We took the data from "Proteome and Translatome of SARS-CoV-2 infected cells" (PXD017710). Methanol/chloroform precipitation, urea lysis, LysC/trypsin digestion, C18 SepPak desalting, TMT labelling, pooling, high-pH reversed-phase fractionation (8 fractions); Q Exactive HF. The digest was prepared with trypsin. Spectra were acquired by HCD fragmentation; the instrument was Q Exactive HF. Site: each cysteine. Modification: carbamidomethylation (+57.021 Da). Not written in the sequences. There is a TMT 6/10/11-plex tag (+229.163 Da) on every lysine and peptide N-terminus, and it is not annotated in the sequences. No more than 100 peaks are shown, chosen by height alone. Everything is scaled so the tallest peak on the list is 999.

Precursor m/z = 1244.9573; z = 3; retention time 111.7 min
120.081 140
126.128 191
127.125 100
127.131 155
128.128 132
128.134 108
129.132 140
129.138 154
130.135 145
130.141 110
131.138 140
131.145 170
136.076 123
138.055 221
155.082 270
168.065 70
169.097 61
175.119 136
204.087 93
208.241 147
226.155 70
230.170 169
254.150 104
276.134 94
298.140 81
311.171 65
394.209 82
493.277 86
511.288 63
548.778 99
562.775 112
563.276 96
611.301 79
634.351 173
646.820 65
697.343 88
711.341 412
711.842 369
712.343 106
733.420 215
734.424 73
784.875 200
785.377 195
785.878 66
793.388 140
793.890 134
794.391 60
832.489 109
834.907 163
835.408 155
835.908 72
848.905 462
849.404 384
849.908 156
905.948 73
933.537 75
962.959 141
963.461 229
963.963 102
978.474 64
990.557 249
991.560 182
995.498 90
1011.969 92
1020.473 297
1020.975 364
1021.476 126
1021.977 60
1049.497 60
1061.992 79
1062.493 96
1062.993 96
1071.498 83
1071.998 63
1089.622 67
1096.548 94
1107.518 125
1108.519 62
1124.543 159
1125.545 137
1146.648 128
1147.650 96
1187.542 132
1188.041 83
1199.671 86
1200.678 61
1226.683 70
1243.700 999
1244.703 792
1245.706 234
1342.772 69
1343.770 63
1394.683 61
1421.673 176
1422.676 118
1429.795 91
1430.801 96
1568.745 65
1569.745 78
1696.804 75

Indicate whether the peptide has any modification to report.
Negative.

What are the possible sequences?
TSYREEEPAEFQIDDTYSVPGVGTVVSGTTLR 99%

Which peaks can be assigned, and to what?
120.081 -> F immonium | 126.128 -> tag reporter | 127.125 -> tag reporter | 127.131 -> tag reporter | 128.128 -> tag reporter | 128.134 -> tag reporter | 129.132 -> tag reporter | 129.138 -> tag reporter | 130.135 -> tag reporter | 130.141 -> tag reporter | 131.138 -> tag reporter | 131.145 -> tag reporter | 136.076 -> Y immonium | 155.082 -> internal-PG | 169.097 -> internal-PA | 175.119 -> y1 | 230.170 -> intact tag | 254.150 -> internal-VPG | 276.134 -> internal-FQ | 298.140 -> internal-EPA | 311.171 -> internal-PGVG | 511.288 -> internal-PGVGTV | 562.775 -> b7^2+ | 563.276 -> b7^2+ isotope | 611.301 -> b8^2+ | 634.351 -> y6 | 646.820 -> b9^2+ | 711.341 -> b10^2+ | 711.842 -> b10^2+ isotope | 712.343 -> b10^2+ 2nd isotope | 733.420 -> y7 | 734.424 -> y7 isotope | 784.875 -> b11^2+ | 785.377 -> b11^2+ isotope | 785.878 -> b11^2+ 2nd isotope | 832.489 -> y8 | 848.905 -> b12^2+ | 849.404 -> b12^2+ isotope | 849.908 -> b12^2+ 2nd isotope | 933.537 -> y9 | 962.959 -> b14^2+ | 963.461 -> b14^2+ isotope | 963.963 -> b14^2+ 2nd isotope | 978.474 -> b6-17 | 990.557 -> y10 | 991.560 -> y10 isotope | 995.498 -> b6 | 1011.969 -> b15-17^2+ | 1020.473 -> b15^2+ | 1020.975 -> b15^2+ isotope | 1021.476 -> b15^2+ 2nd isotope | 1021.977 -> b15^2+ 3rd isotope | 1061.992 -> b16-18^2+ | 1062.493 -> b16-18^2+ isotope | 1062.993 -> b16-18^2+ 2nd isotope | 1089.622 -> y11 | 1096.548 -> a7 | 1107.518 -> b7-17 | 1108.519 -> b7-17 isotope | 1124.543 -> b7 | 1125.545 -> b7 isotope | 1146.648 -> y12 | 1147.650 -> y12 isotope | 1187.542 -> b18-17^2+ | 1188.041 -> b18-17^2+ isotope | 1226.683 -> y13-17 | 1342.772 -> y14 | 1343.770 -> y14 isotope | 1421.673 -> b10 | 1422.676 -> b10 isotope | 1429.795 -> y15 | 1430.801 -> y15 isotope | 1568.745 -> b11 | 1569.745 -> b11 isotope | 1696.804 -> b12

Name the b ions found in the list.
b6, b7, b8, b9, b10, b11, b12, b14 and b15.

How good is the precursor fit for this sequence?
The computed m/z is 1244.9529; the error is therefore +3.5 ppm.

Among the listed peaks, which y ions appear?
y1, y6, y7, y8, y9, y10, y11, y12, y14 and y15.